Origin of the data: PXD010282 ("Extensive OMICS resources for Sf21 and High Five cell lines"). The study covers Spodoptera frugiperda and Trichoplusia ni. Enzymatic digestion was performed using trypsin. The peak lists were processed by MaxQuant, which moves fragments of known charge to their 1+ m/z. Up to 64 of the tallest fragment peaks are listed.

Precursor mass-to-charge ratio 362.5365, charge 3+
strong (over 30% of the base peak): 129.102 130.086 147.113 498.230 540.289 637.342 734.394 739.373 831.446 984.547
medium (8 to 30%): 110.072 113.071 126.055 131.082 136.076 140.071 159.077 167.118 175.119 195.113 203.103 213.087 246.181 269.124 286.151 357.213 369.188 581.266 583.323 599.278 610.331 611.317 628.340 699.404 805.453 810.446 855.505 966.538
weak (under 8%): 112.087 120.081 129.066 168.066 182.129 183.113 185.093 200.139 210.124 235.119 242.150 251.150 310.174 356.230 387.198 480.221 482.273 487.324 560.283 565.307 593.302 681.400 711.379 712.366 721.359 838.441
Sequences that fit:
1) TERPDIQVK (99%)
Mods: none
Bonds covered: 7 of 8
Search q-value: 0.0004
Stretches of unproven order: P4-D5
Assigned peaks: {"y1": 147.113, "y1-H2O": 129.102, "y1-NH3": 130.086, "int ERPD": 498.230, "y8": 984.547, "b5": 599.278, "y7": 855.505, "y2": 246.181, "y3-NH3": 357.213, "b5-H2O": 581.266, "a2": 203.103, "b3-H2O": 369.188, "y6": 699.404, "y8-H2O": 966.538, "b2-H2O": 213.087, "y4": 487.324, "int RPDI": 482.273, "y3-H2O": 356.230, "b3": 387.198, "b6": 712.366, "immonium R-NH3": 112.087}